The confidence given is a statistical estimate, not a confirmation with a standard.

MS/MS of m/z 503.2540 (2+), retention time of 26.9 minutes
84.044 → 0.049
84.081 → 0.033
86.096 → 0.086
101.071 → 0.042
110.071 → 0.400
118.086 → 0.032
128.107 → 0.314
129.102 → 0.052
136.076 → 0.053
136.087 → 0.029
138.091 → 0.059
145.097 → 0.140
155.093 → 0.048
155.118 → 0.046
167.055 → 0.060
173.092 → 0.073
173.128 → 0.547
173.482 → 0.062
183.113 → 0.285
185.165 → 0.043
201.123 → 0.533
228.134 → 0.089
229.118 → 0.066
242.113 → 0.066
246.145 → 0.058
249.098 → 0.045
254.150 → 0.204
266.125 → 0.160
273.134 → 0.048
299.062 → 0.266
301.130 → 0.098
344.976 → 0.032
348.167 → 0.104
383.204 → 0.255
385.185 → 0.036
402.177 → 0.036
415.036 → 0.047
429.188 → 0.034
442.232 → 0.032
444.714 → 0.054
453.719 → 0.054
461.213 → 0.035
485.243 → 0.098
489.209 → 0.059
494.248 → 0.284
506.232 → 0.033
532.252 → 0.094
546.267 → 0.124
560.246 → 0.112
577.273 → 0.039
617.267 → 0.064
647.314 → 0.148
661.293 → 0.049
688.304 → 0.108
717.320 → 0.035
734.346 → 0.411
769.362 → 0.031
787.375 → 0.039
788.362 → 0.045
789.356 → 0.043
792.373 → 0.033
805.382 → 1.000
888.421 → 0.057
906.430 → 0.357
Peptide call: VTASTYHQV (99%)
Mods: none
Calculated monoisotopic mass: 1004.4927 Da
Error: +0.7 ppm
Backbone bonds with an ion: 8 of 8
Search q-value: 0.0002
Residues whose order the peaks leave open: none
Interpreted peaks: 805.382 is y(7), 173.128 is a(2), 201.123 is b(2), 734.346 is y(6), 110.071 is imm. H, 906.430 is y(8), 183.113 is b(2)-18, 494.248 is precursor-18^2+, 383.204 is y(3), 254.150 is b(3)-18, 266.125 is internal HQ, 647.314 is y(5), 145.097 is internal TA-28, 546.267 is y(4), 301.130 is internal YH, 228.134 is y(2)-18, 173.092 is internal TA, 229.118 is y(2)-17, 489.209 is internal STYH, 246.145 is y(2), 888.421 is b(8), 444.714 is b(8)^2+, 453.719 is y(8)^2+, 136.076 is imm. Y, 84.044 is imm. Q-17, 273.134 is internal YH-28, 788.362 is y(7)-17, 101.071 is imm. Q, 787.375 is y(7)-18, 402.177 is internal TYH, 717.320 is y(6)-17, 429.188 is internal YHQ, 442.232 is b(5)-18, 118.086 is y(1)

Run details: The sample is from Homo sapiens. Protease treatment was omitted before the peptides were measured. Data were collected with HCD fragmentation on Orbitrap Fusion.